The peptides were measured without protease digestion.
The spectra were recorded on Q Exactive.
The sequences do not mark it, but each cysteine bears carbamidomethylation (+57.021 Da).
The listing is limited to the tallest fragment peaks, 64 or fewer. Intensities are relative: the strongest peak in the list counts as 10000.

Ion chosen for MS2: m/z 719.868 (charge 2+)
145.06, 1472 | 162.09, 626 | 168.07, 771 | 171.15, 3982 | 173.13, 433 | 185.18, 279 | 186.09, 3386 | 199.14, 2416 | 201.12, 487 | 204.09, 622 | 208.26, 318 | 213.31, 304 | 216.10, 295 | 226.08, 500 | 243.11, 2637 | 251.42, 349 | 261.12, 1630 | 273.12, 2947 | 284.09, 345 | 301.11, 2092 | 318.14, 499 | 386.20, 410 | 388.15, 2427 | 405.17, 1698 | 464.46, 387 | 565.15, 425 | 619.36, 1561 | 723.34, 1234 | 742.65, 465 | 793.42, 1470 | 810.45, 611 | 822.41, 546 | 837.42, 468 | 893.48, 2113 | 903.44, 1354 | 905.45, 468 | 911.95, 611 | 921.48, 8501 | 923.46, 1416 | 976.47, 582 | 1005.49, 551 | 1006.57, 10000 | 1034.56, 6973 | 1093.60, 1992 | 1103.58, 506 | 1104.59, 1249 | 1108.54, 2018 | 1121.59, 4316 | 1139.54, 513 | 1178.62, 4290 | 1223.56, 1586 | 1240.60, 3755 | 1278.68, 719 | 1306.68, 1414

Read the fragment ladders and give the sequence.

The 2+ precursor ion, m/z 719.868, has neutral mass 1437.721 Da.

y ions: C-terminus first, starting mass water plus a proton (19.018):
y2 261.12: +242.10 = a gap that may be N + Q (this step gives no order)
y3 318.14: +57.02 = G
y4 405.17: +87.03 = S
y(n) 1139.54: +734.37 = a gap, left open
y(n) 1240.60: +101.06 = T
The whole peptide (MH+) lies 198.13 above the last y ion, matching a gap consistent with V + V

The b-ion series, read from the N-terminus, with a start of 1.007 (one proton):
b2 199.14: +198.13 = a gap consistent with V + V
b(n) 619.36: +420.22 = a gap, left open
b(n) 793.42: +174.06 = a gap consistent with S + S
b(n) 921.48: +128.06 = Q
b(n) 1034.56: +113.08 = L/I
b(n) 1121.59: +87.03 = S
b(n) 1178.62: +57.03 = G
b(n) 1306.68: +128.06 = Q
Remaining mass between the last b ion and MH+ - H2O: 114.04 = N

Between the cleavages of b 619.36 and y 1139.54, by the precursor mass: 319.16 = a gap that may be R + Y (this step gives no order)

The steps fix [198.13]T[319.16][174.06]QLSGQN, where a mass stands for residues that they leave open. Read L as L or I.

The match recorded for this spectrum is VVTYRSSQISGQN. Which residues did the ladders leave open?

Gap 198.13 -> VV (198.137)
Gap 319.16 -> YR (319.164)
Gap 174.06 -> SS (174.064)
Calculated mass 1437.721 Da; observed 1437.721 Da.

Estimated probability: 99%
Explained peaks: a9 (1006.57), b8 (921.48), b9 (1034.56), b10 (1121.59), b11 (1178.62), a2 (171.15), y11 (1240.60), int(GQ) (186.09), int(SGQ) (273.12), y2-H2O (243.11), y4-NH3 (388.15), b2 (199.14), a8 (893.48), y3-NH3 (301.11), a10 (1093.60), y4 (405.17), y2 (261.12), y11-NH3 (1223.56), b5 (619.36), int(SG) (145.06), b7 (793.42), b12 (1306.68), a12 (1278.68), y10 (1139.54), b10-H2O (1103.58), y3 (318.14), int(VT) (201.12), int(VT-CO) (173.13), int(QISG) (386.20), int(SQ) (216.10)